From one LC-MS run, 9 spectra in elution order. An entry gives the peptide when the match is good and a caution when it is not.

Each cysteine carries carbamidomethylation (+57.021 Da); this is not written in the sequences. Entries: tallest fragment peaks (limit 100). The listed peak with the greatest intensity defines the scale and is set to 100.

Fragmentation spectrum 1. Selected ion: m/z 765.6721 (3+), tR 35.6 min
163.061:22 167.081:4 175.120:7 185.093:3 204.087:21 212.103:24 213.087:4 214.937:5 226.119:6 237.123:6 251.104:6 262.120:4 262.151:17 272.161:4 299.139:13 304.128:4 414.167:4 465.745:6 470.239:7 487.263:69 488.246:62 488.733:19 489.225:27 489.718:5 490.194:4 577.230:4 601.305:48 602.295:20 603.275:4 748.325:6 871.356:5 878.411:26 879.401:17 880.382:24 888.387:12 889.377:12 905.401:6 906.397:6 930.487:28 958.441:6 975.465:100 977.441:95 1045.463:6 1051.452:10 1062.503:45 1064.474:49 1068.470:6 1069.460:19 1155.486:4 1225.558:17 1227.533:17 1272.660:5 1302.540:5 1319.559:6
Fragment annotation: 975.47 y(8); 487.26 y(4); 601.31 y(5); 1062.50 y(9); 878.41 y(7); 262.15 y(2); 1225.56 y(10); 889.38 b(8)-H2O; 175.12 y(1); 470.24 y(4)-NH3; 958.44 y(8)-NH3; 1045.46 y(9)-NH3; 1302.54 b(11)-H2O; 262.12 b(2); 414.17 internal-YYS
Hits:
* FNKN[+0.9840]N[+0.9840]EGTYYSPNYNPQSR: 0.20
* FNKNNEGTYYSPN[+0.9840]YN[+0.9840]PQSR: 0.15
* FNKNNEGTYYSPN[+0.9840]YNPQ[+0.9840]SR: 0.10
* FNKN[+0.9840]NEGTYYSPNYN[+0.9840]PQSR: 0.10
* none of these: 0.45
The peaks do not settle the modification site.

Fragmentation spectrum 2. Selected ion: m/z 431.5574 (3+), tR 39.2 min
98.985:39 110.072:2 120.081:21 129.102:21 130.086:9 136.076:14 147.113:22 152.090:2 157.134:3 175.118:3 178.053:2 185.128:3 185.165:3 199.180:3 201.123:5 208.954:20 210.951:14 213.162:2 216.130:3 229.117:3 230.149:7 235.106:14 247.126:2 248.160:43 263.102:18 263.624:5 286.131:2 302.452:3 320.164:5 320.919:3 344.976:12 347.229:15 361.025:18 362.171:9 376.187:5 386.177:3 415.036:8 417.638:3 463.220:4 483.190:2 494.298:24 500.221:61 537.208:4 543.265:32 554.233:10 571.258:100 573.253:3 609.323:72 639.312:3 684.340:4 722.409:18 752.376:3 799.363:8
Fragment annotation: 571.26 b(5); 609.32 y(5); 500.22 b(4); 248.16 y(2); 543.27 a(5); 494.30 y(4); 147.11 y(1); 129.10 y(1)-H2O; 120.08 F immonium; 722.41 y(6); 263.10 internal-DF; 347.23 y(3); 235.11 internal-DF-CO; 554.23 b(5)-NH3; 130.09 y(1)-NH3; 362.17 internal-DFV; 799.36 b(7); 230.15 y(2)-H2O; 376.19 internal-LDF; 201.12 internal-VT; 684.34 b(6); 463.22 internal-DFVT; 185.13 internal-AL; 386.18 b(3); 229.12 internal-LD; 157.13 internal-AL-CO; 286.13 b(5)++; 483.19 b(4)-NH3
Hits:
* N[+0.9840]RNNALDFVTK: 0.55
* NRN[+0.9840]NALDFVTK: 0.40
The peaks do not settle the modification site.

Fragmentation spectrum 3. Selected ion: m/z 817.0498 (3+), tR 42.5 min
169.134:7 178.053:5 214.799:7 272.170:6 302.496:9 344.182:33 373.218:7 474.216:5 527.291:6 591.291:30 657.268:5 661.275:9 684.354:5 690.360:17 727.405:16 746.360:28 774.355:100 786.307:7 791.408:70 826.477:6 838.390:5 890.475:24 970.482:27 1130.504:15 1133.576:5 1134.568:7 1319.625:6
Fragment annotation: 774.36 b(6); 791.41 y(7); 591.29 y(5); 746.36 a(6); 970.48 b(8); 890.48 y(8); 690.36 y(6); 727.41 y(7)-CH4SO; 1130.50 b(9); 661.28 b(5); 373.22 y(3); 272.17 y(2); 527.29 y(5)-CH4SO; 826.48 y(8)-CH4SO; 1319.63 y(12); 838.39 y(15)++; 1133.58 y(10)
Hits:
* RQECSIPVCGQ[+0.9840]DQVTVAM[+15.9949]TPR: 0.65
* RQECSIPVCGQDQ[+0.9840]VTVAM[+15.9949]TPR: 0.25
* RQECSIPVCGQDQVTVAM[+15.9949]TPR via the M+1 peak: 0.05

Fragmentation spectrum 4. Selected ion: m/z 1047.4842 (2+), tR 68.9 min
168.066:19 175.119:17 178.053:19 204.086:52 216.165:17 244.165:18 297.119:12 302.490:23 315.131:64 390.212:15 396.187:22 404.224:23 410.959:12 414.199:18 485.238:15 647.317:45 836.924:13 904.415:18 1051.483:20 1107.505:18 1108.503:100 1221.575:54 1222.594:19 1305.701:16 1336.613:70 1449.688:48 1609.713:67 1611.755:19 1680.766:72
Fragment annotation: 1108.50 y(10); 1680.77 y(15); 1336.61 y(12); 1609.71 y(14); 315.13 b(3); 1221.58 y(11); 1449.69 y(13); 647.32 y(6); 404.22 y(3); 396.19 b(4)-H2O; 1051.48 y(9); 414.20 b(4); 904.42 y(8); 175.12 y(1); 485.24 b(5); 297.12 b(3)-H2O
Hits:
* EANVACLDLGFQQ[+0.9840]GADTQR: 0.55
* EANVACLDLGFQ[+0.9840]QGADTQR: 0.40
The peaks do not settle the modification site.

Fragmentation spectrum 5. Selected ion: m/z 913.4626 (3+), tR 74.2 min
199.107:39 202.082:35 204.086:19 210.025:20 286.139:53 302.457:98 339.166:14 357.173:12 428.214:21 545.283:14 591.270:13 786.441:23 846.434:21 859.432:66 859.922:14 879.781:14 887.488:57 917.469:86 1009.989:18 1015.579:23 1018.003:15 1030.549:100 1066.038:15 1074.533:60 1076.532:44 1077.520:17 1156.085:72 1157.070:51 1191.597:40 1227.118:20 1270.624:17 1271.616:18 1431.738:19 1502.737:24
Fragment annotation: 1156.09 y(21)++; 859.43 y(17)++; 1074.53 y(20)++; 887.49 y(8); 286.14 b(3); 1191.60 y(22)++; 199.11 b(2); 786.44 y(7); 1015.58 y(9); 428.21 b(5); 1227.12 y(23)++; 1431.74 y(13); 1270.62 y(24)++; 1066.04 y(20)-NH3++; 1018.00 y(19)++; 339.17 b(4)-H2O; 591.27 b(6); 357.17 b(4)
Hits:
* TPSAAYLW[+31.9898]VGTGASEAEKTGAQELLR: 0.40
* none of these: 0.60

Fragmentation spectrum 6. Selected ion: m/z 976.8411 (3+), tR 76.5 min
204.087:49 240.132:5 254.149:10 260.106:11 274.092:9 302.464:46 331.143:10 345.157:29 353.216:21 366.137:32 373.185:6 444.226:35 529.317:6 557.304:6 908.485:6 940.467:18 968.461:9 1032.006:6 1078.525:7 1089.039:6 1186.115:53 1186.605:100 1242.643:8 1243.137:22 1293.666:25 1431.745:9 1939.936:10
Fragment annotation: 1186.61 y(21)++; 444.23 b(4); 345.16 b(3); 1293.67 y(11); 1243.14 y(22)++; 940.47 y(8); 260.11 internal-CV; 331.14 internal-ACV; 1032.01 y(18)++; 529.32 a(5); 557.30 b(5)
Hits:
* IACVLPVLMDGIQ[+0.9840]SHPQKPFYTVGEK: 0.40
* IACVLPVLMDGIQSHPQKPFYTVGEK via the M+1 peak: 0.15
* none of these: 0.45
A deamidated peptide is hard to tell from a heavier isotope of the unmodified one.

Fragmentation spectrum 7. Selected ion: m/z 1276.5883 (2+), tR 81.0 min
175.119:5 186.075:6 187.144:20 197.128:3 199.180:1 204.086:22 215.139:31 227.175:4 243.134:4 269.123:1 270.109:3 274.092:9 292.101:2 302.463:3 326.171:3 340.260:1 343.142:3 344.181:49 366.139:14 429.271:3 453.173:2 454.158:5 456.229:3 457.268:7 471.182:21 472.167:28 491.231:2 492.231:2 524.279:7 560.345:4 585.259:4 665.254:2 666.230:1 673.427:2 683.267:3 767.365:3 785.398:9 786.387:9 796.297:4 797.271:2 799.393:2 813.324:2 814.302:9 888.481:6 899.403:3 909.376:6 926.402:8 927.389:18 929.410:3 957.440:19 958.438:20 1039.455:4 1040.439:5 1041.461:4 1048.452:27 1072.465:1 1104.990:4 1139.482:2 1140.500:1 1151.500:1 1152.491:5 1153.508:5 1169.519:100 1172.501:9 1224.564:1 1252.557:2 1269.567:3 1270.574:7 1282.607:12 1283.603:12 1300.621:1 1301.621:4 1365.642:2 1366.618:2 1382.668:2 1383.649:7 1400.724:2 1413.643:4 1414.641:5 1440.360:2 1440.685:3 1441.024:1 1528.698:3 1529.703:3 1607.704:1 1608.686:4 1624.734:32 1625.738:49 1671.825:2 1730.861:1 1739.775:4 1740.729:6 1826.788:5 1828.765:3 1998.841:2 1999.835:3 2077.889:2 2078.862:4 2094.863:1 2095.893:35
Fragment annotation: 1169.52 y(10); 344.18 b(3); 1625.74 y(14) iso1; 2095.89 y(19); 1624.73 y(14); 215.14 b(2); 472.17 internal-PGN[+0.9840]SD; 1048.45 y(19)++; 958.44 y(8) iso1; 187.14 a(2); 957.44 y(8); 1283.60 y(11) iso1; 1282.61 y(11); 785.40 y(6); 524.28 y(4); 457.27 b(4); 1383.65 b(13); 1270.57 b(12); 175.12 y(1); 1152.49 y(10)-NH3; 1414.64 y(12) iso1; 1826.79 y(16); 1104.99 y(20)++; 243.13 internal-LE; 2078.86 y(19)-NH3; 1739.78 y(15); 1039.46 y(19)-H2O++; 1413.64 y(12); 1999.84 y(18) iso1; 456.23 internal-PNMI; 270.11 internal-PGN[+0.9840]; 343.14 internal-PNM; 326.17 b(3)-H2O; 197.13 b(2)-H2O; 429.27 a(4); 2077.89 y(19)-H2O; 1252.56 b(12)-H2O; 1366.62 b(13)-NH3; 1365.64 b(13)-H2O; 1998.84 y(18); 1072.47 y(9); 1607.70 y(14)-NH3; 1151.50 y(10)-H2O
Hits:
* TLEIPGN[+0.9840]SDPNMIPDGDFNSYVR: 0.70
* TLEIPGNSDPN[+0.9840]MIPDGDFNSYVR: 0.25
The peaks do not settle the modification site.

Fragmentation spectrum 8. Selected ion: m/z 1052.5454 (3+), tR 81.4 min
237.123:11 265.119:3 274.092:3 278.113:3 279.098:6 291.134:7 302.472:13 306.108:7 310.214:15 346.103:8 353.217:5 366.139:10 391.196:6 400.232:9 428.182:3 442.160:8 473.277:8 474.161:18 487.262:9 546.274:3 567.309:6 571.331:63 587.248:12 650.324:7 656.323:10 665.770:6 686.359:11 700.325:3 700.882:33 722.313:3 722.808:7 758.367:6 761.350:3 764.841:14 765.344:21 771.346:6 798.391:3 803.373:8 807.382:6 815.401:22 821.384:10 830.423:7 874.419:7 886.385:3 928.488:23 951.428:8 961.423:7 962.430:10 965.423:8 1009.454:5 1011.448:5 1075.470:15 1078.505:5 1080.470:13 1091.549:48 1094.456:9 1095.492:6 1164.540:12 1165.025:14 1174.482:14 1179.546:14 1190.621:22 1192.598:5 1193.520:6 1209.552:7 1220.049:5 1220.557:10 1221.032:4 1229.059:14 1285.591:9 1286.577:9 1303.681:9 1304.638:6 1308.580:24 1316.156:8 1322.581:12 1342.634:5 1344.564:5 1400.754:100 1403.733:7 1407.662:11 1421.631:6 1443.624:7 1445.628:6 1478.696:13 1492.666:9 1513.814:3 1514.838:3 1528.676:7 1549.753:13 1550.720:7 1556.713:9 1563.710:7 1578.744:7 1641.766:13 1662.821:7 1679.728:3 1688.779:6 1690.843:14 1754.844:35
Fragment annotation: 1400.75 y(12); 571.33 y(5); 1091.55 y(9); 1754.84 b(15); 700.88 y(12)++; 928.49 y(8); 815.40 y(7); 1190.62 y(10); 765.34 b(13)++ iso1; 310.21 internal-PLV; 1690.84 b(15)-CH4SO; 764.84 b(13)++; 1641.77 b(14); 686.36 y(6); 821.38 b(14)++; 1285.59 b(11); 473.28 internal-PLVY; 1528.68 b(13); 1011.45 b(9)-CH4SO; 700.33 b(12)++; 546.27 y(9)++
Hits:
* VVSM[+15.9949]DENFHPLNELIPLVYIQ[+0.9840]DPKGNR via the M+1 peak: 0.70
* none of these: 0.30

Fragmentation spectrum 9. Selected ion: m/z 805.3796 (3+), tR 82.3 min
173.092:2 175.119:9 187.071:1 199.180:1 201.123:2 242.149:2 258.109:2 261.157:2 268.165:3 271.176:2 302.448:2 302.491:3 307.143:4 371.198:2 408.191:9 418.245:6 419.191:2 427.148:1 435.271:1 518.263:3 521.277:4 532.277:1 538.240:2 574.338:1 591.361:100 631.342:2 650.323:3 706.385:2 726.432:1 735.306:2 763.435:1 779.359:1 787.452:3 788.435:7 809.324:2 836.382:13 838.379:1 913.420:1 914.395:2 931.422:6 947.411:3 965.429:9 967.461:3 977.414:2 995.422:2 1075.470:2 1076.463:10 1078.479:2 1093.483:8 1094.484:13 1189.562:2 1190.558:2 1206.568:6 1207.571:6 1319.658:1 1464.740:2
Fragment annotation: 836.38 y(7); 1094.48 b(9); 1076.46 b(9)-H2O; 965.43 y(8); 408.19 y(3); 1093.48 y(9); 1207.57 b(10); 1206.57 y(10); 931.42 b(8); 307.14 y(2); 521.28 y(4); 650.32 y(5); 268.17 b(3)-H2O; 947.41 y(8)-H2O; 1075.47 y(9)-H2O; 538.24 y(9)-H2O++; 1190.56 b(10)-NH3; 1189.56 b(10)-H2O; 914.40 b(8)-NH3; 1319.66 y(11); 779.36 y(6); 913.42 b(8)-H2O
Hits:
* VSVLCQ[+0.9840]ENYLIQEGEEITCK via the M+1 peak: 0.90

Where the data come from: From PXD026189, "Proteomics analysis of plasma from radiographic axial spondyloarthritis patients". Source organism: Homo sapiens. Conditions of this sample: material: depleted plasma; treatment: adalimumab; clinical group: axial spondyloarthritis, responder. The protein sample was treated with trypsin for digestion. These spectra were measured on Q Exactive HF.